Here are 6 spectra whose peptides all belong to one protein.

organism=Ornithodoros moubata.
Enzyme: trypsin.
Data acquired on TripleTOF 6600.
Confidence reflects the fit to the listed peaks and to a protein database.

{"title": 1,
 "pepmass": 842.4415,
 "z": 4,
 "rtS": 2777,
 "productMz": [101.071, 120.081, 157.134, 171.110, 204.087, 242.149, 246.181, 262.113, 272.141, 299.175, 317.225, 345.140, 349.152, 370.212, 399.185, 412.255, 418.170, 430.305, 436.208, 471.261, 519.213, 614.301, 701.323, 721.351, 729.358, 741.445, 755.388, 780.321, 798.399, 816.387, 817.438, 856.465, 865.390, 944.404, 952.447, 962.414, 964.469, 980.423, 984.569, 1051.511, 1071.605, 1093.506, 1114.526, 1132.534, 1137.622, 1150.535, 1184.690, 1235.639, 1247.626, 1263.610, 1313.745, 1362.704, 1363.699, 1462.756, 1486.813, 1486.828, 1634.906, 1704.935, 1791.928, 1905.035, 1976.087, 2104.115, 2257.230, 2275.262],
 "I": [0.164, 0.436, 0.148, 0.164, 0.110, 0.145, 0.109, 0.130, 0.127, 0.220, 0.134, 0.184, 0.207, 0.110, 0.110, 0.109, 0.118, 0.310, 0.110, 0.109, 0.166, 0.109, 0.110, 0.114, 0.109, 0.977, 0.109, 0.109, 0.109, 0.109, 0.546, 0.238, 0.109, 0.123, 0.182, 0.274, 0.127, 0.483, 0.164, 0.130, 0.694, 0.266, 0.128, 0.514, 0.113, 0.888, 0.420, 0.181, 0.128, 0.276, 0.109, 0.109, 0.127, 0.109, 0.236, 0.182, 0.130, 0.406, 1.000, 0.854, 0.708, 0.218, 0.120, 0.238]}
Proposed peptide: GGFSSTQDTVLGLQALSAFSSQLSKDPVDLAVK (99%)
Identified fragments: 101.071 -> immonium Q, 120.081 -> immonium F, 171.110 -> internal LG, 242.149 -> internal LQ, 246.181 -> y2, 262.113 -> b3, 299.175 -> internal GLQ, 317.225 -> y3, 345.140 -> internal TQD, 349.152 -> b4, 370.212 -> internal GLQA, 412.255 -> internal LGLQ, 418.170 -> b5-18, 430.305 -> y4, 519.213 -> b6-18, 741.445 -> y7, 780.321 -> b8, 817.438 -> y15(2+), 856.465 -> y8, 952.447 -> a10, 962.414 -> b10-18, 980.423 -> b10, 984.569 -> y9, 1071.605 -> y10, 1093.506 -> b11, 1132.534 -> b12-18, 1137.622 -> y22(2+), 1150.535 -> b12, 1184.690 -> y11, 1235.639 -> a13, 1247.626 -> b25-17(2+), 1263.610 -> b13, 1462.756 -> b15, 1486.813 -> y14, 1704.935 -> y16, 1791.928 -> y17, 1905.035 -> y18, 1976.087 -> y19, 2104.115 -> y20, 2257.230 -> y22-17

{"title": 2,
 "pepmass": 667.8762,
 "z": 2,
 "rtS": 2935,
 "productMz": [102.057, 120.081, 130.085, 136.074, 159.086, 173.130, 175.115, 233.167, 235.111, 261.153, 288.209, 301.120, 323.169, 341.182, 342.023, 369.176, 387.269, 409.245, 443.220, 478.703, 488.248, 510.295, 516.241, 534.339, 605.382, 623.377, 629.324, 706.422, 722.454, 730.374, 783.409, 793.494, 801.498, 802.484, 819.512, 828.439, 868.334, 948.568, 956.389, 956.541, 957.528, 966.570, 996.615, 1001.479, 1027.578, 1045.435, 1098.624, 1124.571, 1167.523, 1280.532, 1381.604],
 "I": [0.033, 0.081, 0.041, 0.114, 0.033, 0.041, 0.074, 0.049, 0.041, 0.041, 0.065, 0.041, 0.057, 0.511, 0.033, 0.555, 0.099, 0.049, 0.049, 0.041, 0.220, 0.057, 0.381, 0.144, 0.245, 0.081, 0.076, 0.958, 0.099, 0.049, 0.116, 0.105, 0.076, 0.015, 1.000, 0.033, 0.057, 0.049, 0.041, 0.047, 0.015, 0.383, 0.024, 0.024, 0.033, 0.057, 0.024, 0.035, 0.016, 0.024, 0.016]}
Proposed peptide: (pyro)-QGSLFLTAFVIR (99%)
Identified fragments: 120.081 -> immonium F, 175.115 -> y1, 288.209 -> y2, 341.182 -> a4, 369.176 -> b4, 387.269 -> y3, 488.248 -> a5, 516.241 -> b5, 534.339 -> y4, 605.382 -> y5, 629.324 -> b6, 706.422 -> y6, 730.374 -> b7, 783.409 -> b8-18, 801.498 -> y7-18, 802.484 -> y7-17, 819.512 -> y7, 948.568 -> y8-18, 966.570 -> y8

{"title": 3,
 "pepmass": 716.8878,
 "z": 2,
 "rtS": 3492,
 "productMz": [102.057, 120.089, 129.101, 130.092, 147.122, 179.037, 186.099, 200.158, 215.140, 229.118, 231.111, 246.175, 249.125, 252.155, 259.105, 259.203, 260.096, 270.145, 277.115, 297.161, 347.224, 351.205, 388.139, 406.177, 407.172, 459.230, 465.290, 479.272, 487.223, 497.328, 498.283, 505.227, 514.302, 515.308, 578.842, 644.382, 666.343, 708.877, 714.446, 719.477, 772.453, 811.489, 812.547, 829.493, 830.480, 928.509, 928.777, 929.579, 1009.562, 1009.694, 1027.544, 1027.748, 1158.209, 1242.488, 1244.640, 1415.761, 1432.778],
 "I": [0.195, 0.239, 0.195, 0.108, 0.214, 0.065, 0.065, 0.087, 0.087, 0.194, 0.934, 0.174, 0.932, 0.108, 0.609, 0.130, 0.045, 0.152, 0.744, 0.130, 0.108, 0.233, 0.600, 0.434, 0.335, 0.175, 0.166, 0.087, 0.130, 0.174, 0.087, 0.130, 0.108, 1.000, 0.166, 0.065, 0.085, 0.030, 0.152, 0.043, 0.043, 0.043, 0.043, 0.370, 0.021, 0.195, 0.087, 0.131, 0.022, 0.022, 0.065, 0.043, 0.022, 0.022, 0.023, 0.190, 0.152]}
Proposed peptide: EFEVVDAKPATVK (99%)
Identified fragments: 102.057 -> a1, 129.101 -> y1-18, 229.118 -> internal EV, 246.175 -> y2, 249.125 -> a2, 259.105 -> b2-18, 270.145 -> internal PAT, 277.115 -> b2, 347.224 -> y3, 388.139 -> b3-18, 406.177 -> b3, 487.223 -> b4-18, 497.328 -> y5-18, 498.283 -> y5-17, 505.227 -> b4, 514.302 -> y10(2+), 515.308 -> y5, 578.842 -> y11(2+), 714.446 -> y7, 811.489 -> y8-18, 829.493 -> y8, 928.509 -> y9, 1009.562 -> y10-18

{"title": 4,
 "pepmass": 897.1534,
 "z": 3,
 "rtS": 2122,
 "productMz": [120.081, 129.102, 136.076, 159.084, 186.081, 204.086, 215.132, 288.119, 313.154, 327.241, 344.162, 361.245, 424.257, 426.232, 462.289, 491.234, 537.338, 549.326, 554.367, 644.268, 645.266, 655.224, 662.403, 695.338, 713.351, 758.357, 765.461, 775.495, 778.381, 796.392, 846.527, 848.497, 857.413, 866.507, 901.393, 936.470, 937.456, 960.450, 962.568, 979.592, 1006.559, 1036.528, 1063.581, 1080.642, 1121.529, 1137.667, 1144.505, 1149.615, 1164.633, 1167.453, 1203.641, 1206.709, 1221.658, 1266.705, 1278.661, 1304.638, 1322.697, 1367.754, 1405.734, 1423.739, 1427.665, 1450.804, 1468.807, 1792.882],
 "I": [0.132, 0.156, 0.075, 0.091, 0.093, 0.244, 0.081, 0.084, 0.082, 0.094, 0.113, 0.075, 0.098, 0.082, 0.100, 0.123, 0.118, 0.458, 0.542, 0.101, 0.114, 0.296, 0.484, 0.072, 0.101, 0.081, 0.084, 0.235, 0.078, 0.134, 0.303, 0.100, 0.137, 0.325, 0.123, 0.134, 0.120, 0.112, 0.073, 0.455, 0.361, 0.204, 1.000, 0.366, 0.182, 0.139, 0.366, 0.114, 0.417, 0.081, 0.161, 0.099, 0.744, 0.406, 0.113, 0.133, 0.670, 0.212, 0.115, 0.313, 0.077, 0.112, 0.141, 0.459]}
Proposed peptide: KVVNLPNTLTGETTGTGC(cam)ALISTTLK (99%)
Identified fragments: 129.102 -> y1-18, 288.119 -> internal TGE, 313.154 -> internal PNT, 327.241 -> b3, 361.245 -> y3, 424.257 -> b4-17, 426.232 -> internal LPNT, 462.289 -> y4, 537.338 -> b5-17, 549.326 -> y5, 554.367 -> b5, 662.403 -> y6, 765.461 -> b7, 775.495 -> y7, 796.392 -> y16-18(2+), 846.527 -> y8, 848.497 -> b8-18, 866.507 -> b8, 962.568 -> b9-17, 979.592 -> b9, 1006.559 -> y9, 1063.581 -> y10, 1080.642 -> b10, 1137.667 -> b11, 1164.633 -> y11, 1203.641 -> y12-18, 1221.658 -> y12, 1266.705 -> b12, 1322.697 -> y13, 1367.754 -> b13, 1405.734 -> y14-18, 1423.739 -> y14, 1450.804 -> b14-18, 1468.807 -> b14

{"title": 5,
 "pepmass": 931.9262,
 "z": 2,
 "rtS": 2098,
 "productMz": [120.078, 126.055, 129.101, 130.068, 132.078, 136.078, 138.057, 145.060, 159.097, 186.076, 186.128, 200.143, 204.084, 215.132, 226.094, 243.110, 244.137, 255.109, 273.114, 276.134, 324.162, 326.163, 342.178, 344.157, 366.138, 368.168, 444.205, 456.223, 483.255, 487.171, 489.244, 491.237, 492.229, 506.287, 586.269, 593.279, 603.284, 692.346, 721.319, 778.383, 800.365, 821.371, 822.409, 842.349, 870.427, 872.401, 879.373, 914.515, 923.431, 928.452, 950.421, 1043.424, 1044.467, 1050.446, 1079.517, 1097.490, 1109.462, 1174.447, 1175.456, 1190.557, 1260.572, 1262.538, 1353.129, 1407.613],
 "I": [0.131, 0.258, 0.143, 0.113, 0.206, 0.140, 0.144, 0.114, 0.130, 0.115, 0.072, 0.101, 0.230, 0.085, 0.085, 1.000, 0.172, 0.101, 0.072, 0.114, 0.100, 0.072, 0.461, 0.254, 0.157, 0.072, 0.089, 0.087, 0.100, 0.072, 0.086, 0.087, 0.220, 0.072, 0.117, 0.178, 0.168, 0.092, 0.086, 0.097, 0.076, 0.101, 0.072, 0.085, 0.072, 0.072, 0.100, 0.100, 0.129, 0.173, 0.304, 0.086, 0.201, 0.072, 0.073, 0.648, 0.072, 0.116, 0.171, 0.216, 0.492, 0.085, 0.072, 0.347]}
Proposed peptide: NQVNFYFEEVTSEEK (99%)
Identified fragments: 120.078 -> immonium F, 129.101 -> y1-18, 136.078 -> immonium Y, 243.110 -> b2, 324.162 -> b3-18, 342.178 -> b3, 456.223 -> b4, 489.244 -> internal QVNF, 492.229 -> y4, 586.269 -> b5-17, 593.279 -> y5, 603.284 -> b5, 692.346 -> y6, 821.371 -> y7, 923.431 -> precursor-17(2+), 950.421 -> y8, 1079.517 -> y9-18, 1097.490 -> y9, 1260.572 -> y10, 1407.613 -> y11

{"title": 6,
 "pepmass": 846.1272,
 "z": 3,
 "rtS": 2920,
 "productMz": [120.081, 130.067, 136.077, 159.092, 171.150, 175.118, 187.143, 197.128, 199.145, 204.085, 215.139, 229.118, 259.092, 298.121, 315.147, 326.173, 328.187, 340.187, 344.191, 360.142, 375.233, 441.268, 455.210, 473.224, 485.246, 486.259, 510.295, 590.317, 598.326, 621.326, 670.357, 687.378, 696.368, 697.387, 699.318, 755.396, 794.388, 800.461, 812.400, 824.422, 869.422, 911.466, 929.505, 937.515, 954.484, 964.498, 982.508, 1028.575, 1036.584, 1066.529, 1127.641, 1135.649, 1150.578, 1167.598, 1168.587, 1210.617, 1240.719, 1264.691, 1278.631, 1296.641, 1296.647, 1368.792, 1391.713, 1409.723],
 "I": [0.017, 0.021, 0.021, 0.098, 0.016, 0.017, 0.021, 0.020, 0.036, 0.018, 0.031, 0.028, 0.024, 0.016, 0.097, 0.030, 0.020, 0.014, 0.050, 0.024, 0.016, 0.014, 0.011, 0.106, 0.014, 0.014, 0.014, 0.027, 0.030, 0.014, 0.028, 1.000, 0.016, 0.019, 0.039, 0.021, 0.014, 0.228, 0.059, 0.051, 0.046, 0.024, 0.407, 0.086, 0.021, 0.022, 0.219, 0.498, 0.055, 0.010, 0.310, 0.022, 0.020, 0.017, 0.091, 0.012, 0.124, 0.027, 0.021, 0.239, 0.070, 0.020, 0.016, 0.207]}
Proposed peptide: LTEEPELGLWQIVVELPSQTVR (99%)
Identified fragments: 159.092 -> immonium W, 171.150 -> internal VV-28, 175.118 -> y1, 187.143 -> a2, 197.128 -> b2-18, 199.145 -> internal VV, 215.139 -> b2, 229.118 -> internal VE, 259.092 -> internal EE, 315.147 -> internal WQ, 326.173 -> b3-18, 328.187 -> internal VVE, 340.187 -> internal PEL, 360.142 -> internal TEE, 375.233 -> y3, 441.268 -> internal IVVE, 455.210 -> b4-18, 473.224 -> b4, 485.246 -> internal GLWQ, 510.295 -> internal PELGL, 670.357 -> y6-17, 687.378 -> y6, 696.368 -> internal PELGLW, 699.318 -> b6, 794.388 -> b7-18, 800.461 -> y7, 812.400 -> b7, 869.422 -> b8, 929.505 -> y8, 964.498 -> b9-18, 982.508 -> b9, 1028.575 -> y9, 1127.641 -> y10, 1150.578 -> b10-18, 1168.587 -> b10, 1240.719 -> y11, 1278.631 -> b11-18, 1296.647 -> b11, 1368.792 -> y12, 1391.713 -> b12-18, 1409.723 -> b12

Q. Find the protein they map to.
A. TEP1-F (Q8IT76).

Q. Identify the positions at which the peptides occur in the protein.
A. LTEEPELGLWQIVVELPSQTVR (190-211), QGSLFLTAFVIR (1089-1100), GGFSSTQDTVLGLQALSAFSSQLSKDPVDLAVK (1274-1306), KVVNLPNTLTGETTGTGCALISTTLK (1330-1355), NQVNFYFEEVTSEEK (1435-1449), EFEVVDAKPATVK (1458-1470).

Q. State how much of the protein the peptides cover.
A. 121 of 1494 residues (8%).